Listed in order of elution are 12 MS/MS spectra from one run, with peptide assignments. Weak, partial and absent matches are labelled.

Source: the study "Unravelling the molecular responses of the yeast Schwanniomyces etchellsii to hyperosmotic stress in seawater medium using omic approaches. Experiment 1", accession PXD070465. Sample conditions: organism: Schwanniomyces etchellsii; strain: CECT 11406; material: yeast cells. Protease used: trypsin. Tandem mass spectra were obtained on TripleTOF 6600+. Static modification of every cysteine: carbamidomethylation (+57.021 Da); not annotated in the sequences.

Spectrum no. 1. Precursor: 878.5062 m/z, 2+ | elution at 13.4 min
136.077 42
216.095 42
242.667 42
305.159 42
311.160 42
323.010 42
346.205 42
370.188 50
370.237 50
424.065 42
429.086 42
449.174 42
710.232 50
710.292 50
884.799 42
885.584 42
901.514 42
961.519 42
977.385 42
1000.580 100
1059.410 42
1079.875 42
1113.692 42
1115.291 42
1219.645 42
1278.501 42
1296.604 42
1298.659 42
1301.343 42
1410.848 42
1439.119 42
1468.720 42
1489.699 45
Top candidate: SQLQVSIVKNENLKR
How sure: 90%
Also possible: -
Peak identities: b(2)+ at 216.095 | y(7)+ at 901.514 | y(8)+ at 1000.580 | y(9)+ at 1113.692

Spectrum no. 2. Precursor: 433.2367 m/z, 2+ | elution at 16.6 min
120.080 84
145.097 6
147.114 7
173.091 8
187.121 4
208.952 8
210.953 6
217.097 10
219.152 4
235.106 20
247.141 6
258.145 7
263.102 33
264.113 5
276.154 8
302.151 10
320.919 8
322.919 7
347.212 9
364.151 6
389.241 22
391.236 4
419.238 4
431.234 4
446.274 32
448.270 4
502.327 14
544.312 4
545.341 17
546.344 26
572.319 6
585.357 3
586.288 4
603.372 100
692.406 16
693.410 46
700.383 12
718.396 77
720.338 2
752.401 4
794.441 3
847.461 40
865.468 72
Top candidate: FDTLLEK
How sure: 99%
Also possible: -
Peak identities: Imm-F at 120.080 | y(1)+ at 147.114 | a(2)+ at 235.106 | y(2)-H2O+ at 258.145 | b(2)+ at 263.102 | y(2)+ at 276.154 | b(3)+ at 364.151 | y(3)+ at 389.241 | y(4)+ at 502.327 | b(5)-H2O+ at 572.319 | y(5)-H2O+ at 585.357 | y(5)+ at 603.372 | y(6)-H2O+ at 700.383 | y(6)+ at 718.396 | precursor+ at 865.468

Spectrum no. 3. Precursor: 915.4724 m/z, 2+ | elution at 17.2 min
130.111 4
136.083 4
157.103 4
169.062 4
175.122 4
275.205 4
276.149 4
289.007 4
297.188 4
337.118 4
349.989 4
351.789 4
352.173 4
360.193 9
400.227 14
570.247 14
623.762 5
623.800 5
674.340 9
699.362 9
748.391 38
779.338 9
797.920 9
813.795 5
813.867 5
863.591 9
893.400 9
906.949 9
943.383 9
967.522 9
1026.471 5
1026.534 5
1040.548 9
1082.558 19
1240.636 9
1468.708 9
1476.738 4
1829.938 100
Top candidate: LQQISFHIDPNHPQR
How sure: 90%
Also possible: -
Peak identities: y(1)+ at 175.122 | y(3)+ at 400.227 | y(11)++ at 674.340 | y(6)+ at 748.391 | precursor-NH3++ at 906.949 | b(8)+ at 967.522 | b(9)+ at 1082.558 | precursor+ at 1829.938

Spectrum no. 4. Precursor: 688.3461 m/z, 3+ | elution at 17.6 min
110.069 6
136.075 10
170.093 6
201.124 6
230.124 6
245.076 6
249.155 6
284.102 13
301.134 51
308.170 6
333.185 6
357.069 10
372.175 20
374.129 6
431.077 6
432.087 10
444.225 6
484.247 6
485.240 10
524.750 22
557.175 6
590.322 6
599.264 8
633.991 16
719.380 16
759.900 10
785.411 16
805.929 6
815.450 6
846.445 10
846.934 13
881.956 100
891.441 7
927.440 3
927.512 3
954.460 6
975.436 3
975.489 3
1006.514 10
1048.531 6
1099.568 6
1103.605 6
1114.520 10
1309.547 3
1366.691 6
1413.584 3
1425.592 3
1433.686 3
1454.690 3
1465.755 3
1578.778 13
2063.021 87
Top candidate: YHAINVPLRDGIDDSSYK
How sure: 90%
Also possible: -
Peak identities: Imm-H at 110.069 | Imm-Y at 136.075 | b(2)+ at 301.134 | b(3)+ at 372.175 | y(4)+ at 484.247 | b(10)++ at 590.322 | y(5)+ at 599.264 | y(17)+++ at 633.991 | y(15)++ at 846.445 | y(16)++ at 881.956 | y(14)+ at 1578.778

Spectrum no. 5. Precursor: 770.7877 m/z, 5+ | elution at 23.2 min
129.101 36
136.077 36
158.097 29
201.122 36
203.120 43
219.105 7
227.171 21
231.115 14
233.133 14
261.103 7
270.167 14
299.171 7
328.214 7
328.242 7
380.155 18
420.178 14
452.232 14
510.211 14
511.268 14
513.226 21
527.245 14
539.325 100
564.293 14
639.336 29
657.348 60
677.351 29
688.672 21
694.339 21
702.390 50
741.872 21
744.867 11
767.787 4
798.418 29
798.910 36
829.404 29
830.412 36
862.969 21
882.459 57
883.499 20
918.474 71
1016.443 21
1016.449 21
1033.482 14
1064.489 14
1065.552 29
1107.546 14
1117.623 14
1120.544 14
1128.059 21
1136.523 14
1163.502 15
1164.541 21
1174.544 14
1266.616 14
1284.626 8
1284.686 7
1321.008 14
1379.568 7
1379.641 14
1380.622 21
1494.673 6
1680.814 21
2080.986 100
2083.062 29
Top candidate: EVNHTLANLDSTDRNPFAMKIEEVDKPQPENGLK
How sure: 60%
Also possible: -
Peak identities: y(1)-H2O+ at 129.101 | a(2)+ at 201.122 | internal-LAN at 299.171 | y(6)-H2O+ at 639.336 | y(6)+ at 657.348 | y(12)++ at 677.351 | b(6)+ at 694.339 | y(13)++ at 741.872 | y(14)++ at 798.418 | y(8)+ at 882.459 | b(10)+ at 1107.546 | b(20)++ at 1128.059 | b(15)+ at 1680.814
Likely interfering peptide: MVPSKPM[Oxidation]CVEAFTDYPPLGR, 3+, precursor 771.04. Ions: b(2)+ at 231.115 | y(5)+ at 539.325 | y(6)+ at 702.390 | b(13)+ at 1494.673 | y(18)+ at 2080.986

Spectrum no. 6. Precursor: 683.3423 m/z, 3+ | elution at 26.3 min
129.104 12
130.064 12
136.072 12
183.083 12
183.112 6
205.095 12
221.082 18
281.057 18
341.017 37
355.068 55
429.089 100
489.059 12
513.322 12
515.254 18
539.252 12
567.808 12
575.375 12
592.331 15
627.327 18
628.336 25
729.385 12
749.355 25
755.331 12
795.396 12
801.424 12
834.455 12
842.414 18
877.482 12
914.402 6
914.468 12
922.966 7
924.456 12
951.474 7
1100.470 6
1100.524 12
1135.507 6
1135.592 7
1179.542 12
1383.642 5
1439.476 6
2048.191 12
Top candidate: FGWDTHGLPIEYEIDKK
How sure: 90%
Also possible: -
Peak identities: Imm-Y at 136.072 | b(2)+ at 205.095 | y(9)++ at 567.808 | b(8)+ at 914.402 | y(7)+ at 924.456

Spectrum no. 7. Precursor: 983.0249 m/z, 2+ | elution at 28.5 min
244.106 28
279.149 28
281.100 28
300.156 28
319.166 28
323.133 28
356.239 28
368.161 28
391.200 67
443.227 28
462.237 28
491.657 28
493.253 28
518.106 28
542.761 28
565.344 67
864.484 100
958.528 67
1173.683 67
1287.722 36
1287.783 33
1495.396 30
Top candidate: NYIAESGGPLVGLEPPVPR
How sure: 90%
Also possible: -
Peak identities: internal-GLE at 300.156 | b(3)+ at 391.200 | b(4)+ at 462.237 | y(5)+ at 565.344 | y(8)+ at 864.484 | y(11)+ at 1173.683 | y(13)+ at 1287.722

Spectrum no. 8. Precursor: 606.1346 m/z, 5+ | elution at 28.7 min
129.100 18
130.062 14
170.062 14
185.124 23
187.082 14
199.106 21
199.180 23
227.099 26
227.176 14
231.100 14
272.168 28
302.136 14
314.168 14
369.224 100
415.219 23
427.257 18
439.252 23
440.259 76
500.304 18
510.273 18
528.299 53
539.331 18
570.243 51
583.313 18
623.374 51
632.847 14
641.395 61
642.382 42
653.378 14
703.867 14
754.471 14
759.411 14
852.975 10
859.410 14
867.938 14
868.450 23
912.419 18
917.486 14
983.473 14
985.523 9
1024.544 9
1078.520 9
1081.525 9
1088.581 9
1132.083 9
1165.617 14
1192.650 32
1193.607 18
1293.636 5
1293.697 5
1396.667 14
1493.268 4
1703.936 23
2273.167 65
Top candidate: LLTEALIPEIDDPKTGKPIDVDNVAPPR
How sure: 90%
Also possible: -
Peak identities: a(2)+ at 199.180 | b(2)+ at 227.176 | y(2)+ at 272.168 | internal-TEA at 302.136 | y(3)+ at 369.224 | internal-LTEA at 415.219 | internal-EALI at 427.257 | b(4)-H2O+ at 439.252 | y(4)+ at 440.259 | b(5)+ at 528.299 | y(5)+ at 539.331 | internal-PEIDD at 570.243 | b(6)-H2O+ at 623.374 | b(6)+ at 641.395 | y(6)+ at 653.378 | b(7)+ at 754.471 | y(20)++ at 1088.581 | y(11)+ at 1192.650 | y(16)+ at 1703.936 | y(21)+ at 2273.167

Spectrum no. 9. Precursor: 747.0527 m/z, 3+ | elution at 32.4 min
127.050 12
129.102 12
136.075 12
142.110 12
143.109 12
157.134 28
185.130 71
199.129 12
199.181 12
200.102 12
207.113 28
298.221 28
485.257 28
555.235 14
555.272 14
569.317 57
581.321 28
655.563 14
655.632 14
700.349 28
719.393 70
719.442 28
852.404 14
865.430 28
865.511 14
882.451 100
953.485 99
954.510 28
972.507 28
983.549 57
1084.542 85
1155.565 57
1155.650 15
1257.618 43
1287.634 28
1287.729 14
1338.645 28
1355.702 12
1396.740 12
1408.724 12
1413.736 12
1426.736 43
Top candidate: AILMAGGAQAVTAMAYGTESVVK
How sure: 90%
Also possible: -
Peak identities: y(1)-H2O+ at 129.102 | Imm-Y at 136.075 | a(2)+ at 157.134 | b(2)+ at 185.130 | y(7)+ at 719.393 | y(8)-NH3+ at 865.430 | y(8)+ at 882.451 | y(9)+ at 953.485 | b(11)+ at 983.549 | y(10)+ at 1084.542 | y(11)+ at 1155.565 | y(13)-NH3+ at 1338.645 | y(13)+ at 1355.702 | y(14)-H2O+ at 1408.724 | y(14)+ at 1426.736

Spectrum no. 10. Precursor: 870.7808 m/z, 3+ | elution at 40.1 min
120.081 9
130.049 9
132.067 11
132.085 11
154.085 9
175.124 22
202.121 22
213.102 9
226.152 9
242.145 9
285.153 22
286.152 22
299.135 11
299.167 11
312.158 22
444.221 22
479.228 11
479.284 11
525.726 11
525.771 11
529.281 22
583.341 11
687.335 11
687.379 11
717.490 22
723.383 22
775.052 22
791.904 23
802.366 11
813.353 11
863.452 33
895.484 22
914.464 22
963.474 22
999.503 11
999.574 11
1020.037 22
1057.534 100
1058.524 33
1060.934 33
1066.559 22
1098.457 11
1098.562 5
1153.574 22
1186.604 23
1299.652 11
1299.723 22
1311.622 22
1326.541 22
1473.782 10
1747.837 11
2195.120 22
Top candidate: SSIQGVLDLDPWLEPFSSHLVDR
How sure: 90%
Also possible: -
Peak identities: Imm-F at 120.081 | y(9)++ at 529.281 | y(13)++ at 791.904 | b(9)-H2O+ at 895.484 | y(16)++ at 963.474 | y(9)+ at 1057.534 | y(20)-NH3++ at 1153.574 | y(10)+ at 1186.604 | y(11)+ at 1299.652 | y(19)+ at 2195.120

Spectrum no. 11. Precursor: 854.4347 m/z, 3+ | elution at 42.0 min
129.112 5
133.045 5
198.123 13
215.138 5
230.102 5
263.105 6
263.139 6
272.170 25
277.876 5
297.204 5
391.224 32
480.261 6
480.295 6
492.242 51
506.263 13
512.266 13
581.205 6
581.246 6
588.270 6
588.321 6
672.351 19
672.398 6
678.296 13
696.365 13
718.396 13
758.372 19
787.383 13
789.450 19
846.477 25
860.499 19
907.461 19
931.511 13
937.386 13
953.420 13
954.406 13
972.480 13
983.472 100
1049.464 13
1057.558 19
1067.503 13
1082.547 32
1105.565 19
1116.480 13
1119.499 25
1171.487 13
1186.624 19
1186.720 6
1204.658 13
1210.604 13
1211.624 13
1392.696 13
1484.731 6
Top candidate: GATLESLISNAFFQVPQEEVEPR
How sure: 90%
Also possible: -
Peak identities: Imm-R at 129.112 | y(2)+ at 272.170 | y(8)++ at 492.242 | b(7)+ at 672.351 | y(6)+ at 758.372 | y(8)+ at 983.472 | b(11)+ at 1057.558 | y(9)+ at 1082.547 | b(12)-H2O+ at 1186.624 | y(10)+ at 1210.604

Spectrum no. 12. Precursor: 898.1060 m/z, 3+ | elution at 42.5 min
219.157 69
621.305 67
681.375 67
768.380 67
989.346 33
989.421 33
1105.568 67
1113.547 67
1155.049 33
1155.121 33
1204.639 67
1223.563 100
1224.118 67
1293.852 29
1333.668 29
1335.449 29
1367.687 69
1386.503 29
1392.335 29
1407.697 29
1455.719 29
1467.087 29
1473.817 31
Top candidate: FVGYIEEEAVSTYSHLVYELDTK
How sure: 60%
Also possible: -
Peak identities: y(6)+ at 768.380 | y(19)++ at 1113.547 | y(11)+ at 1367.687